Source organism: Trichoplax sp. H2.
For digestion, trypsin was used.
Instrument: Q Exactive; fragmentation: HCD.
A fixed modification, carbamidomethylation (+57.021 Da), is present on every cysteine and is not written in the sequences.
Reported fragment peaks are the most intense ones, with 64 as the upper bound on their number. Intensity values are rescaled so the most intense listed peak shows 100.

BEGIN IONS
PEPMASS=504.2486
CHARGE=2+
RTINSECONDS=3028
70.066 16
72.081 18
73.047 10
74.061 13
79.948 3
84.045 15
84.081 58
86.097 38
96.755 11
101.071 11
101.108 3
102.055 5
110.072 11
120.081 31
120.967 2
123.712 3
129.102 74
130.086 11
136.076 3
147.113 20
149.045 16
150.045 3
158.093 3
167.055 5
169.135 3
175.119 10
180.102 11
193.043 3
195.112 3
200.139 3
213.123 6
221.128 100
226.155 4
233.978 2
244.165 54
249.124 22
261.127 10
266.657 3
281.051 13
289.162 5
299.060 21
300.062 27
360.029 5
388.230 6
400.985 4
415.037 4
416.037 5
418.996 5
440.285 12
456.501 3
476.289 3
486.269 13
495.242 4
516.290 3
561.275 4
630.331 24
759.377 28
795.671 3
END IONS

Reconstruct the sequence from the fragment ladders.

The precursor ion (m/z 504.2486, charge 2+) has a neutral mass of 1006.483 Da.

In the y series, reading runs from the C-terminus and begins at water plus a proton (19.018):
y1 175.119: +156.101 = R
y2 289.162: +114.043 = N
y3 388.230: +99.068 = V
y4 516.290: +128.060 = Q
y5 630.331: +114.041 = N
y6 759.377: +129.046 = E
From the last y ion to the intact peptide (MH+): 248.11 = possibly F + T (order not shown)

Reading, N- to C-terminus: (248.11 Da)ENQVNR (unresolved stretches are given as masses).

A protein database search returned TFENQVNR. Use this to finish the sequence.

The gap of 248.11 is TF, calculated 248.116.
Whole peptide: calculated 1006.483 Da, measured 1006.483.

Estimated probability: 0.99
Ions assigned: immonium V 72.081; a1+ 74.061; immonium E-H2O 84.045; immonium Q 101.071; immonium E 102.055; immonium F 120.081; y1-NH3+ 158.093; y1+ 175.119; a2+ 221.128; b2+ 249.124; y2+ 289.162; y3+ 388.230; p-H2O++ 495.242; y4+ 516.290; y5+ 630.331; y6+ 759.377